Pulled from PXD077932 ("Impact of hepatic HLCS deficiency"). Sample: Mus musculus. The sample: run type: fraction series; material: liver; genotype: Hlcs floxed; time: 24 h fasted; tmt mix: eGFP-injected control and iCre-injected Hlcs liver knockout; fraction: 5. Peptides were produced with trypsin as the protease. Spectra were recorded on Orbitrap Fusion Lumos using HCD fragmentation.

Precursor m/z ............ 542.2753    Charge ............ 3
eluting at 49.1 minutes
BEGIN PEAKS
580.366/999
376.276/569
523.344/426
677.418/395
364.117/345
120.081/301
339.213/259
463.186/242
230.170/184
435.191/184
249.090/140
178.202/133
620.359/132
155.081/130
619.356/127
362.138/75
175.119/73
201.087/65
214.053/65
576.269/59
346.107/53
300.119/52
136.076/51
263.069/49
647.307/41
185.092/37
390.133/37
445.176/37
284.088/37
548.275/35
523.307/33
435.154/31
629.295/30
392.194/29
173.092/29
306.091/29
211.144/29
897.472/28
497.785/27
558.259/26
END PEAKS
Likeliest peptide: TM(+15.99)DVIAEGDPGFK(+229.16) [0.99]
Elemental formula: C68[13C]4H114N15[15N]O24S | Mass error: +1.4 ppm | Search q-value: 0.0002 | Residues the ladder does not order: T1-M2, E7-D9
Peak identities: {"120.081": "Imm-F", "155.081": "PG internal", "173.092": "AE-CO internal", "185.092": "b(2)-CH4SO", "201.087": "AE internal", "230.170": "tag ion", "249.090": "b(2)", "263.069": "M(+15.99)D internal", "300.119": "b(3)-CH4SO", "339.213": "y(4)++", "346.107": "b(3)-H2O", "362.138": "M(+15.99)DV internal", "364.117": "b(3)", "376.276": "y(1)", "435.191": "a(4)", "445.176": "b(4)-H2O", "463.186": "b(4)", "523.344": "y(2)", "548.275": "a(5)", "558.259": "b(5)-H2O", "576.269": "b(5)", "580.366": "y(3)", "629.295": "b(6)-H2O", "647.307": "b(6)", "677.418": "y(4)"}